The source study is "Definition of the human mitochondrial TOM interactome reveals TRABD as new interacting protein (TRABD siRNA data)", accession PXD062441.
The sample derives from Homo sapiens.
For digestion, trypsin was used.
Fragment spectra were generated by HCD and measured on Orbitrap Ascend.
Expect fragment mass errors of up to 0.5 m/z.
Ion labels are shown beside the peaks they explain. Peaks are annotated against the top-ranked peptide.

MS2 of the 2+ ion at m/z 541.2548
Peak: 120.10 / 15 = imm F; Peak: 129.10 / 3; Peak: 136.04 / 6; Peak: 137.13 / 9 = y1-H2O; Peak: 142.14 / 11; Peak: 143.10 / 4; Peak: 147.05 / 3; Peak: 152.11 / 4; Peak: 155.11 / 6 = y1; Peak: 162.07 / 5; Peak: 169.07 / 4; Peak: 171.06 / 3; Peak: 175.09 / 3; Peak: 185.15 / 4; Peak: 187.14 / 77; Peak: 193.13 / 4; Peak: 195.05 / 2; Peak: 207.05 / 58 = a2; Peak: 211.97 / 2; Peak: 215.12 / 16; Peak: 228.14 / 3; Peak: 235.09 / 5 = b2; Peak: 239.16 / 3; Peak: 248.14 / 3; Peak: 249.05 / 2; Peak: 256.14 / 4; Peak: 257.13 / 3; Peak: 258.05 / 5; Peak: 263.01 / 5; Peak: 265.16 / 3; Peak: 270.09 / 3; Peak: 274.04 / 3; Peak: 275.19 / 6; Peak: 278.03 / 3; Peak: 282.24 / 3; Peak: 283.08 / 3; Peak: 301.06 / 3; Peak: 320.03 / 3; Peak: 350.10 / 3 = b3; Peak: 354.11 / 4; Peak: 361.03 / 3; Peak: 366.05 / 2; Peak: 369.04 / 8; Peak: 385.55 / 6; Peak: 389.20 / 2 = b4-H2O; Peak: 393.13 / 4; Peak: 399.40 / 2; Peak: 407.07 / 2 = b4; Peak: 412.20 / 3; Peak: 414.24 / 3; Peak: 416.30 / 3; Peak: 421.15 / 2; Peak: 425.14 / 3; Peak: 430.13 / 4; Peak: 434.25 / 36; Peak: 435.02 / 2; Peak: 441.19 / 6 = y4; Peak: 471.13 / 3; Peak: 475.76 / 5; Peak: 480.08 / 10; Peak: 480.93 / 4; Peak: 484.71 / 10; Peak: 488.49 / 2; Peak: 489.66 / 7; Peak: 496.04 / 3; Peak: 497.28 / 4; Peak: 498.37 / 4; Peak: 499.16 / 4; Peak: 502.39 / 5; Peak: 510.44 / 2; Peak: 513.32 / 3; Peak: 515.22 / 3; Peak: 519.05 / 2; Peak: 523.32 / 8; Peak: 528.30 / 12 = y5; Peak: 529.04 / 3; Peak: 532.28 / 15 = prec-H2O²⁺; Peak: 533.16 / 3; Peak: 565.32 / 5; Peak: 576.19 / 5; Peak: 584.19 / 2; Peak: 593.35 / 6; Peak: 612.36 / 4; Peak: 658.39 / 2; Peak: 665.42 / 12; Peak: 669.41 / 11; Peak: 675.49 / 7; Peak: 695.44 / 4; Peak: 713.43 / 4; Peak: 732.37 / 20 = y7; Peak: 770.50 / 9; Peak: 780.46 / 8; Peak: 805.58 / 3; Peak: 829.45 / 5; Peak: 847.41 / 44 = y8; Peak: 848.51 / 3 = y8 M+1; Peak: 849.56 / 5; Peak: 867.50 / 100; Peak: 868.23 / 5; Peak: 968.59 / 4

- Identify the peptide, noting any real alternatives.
  SFDGFSSAQK[Label:13C(6)15N(2)]
Estimated confidence: 99%
Competing matches: none found

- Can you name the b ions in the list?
  b2, b3 and b4.

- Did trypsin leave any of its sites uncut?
  There are none.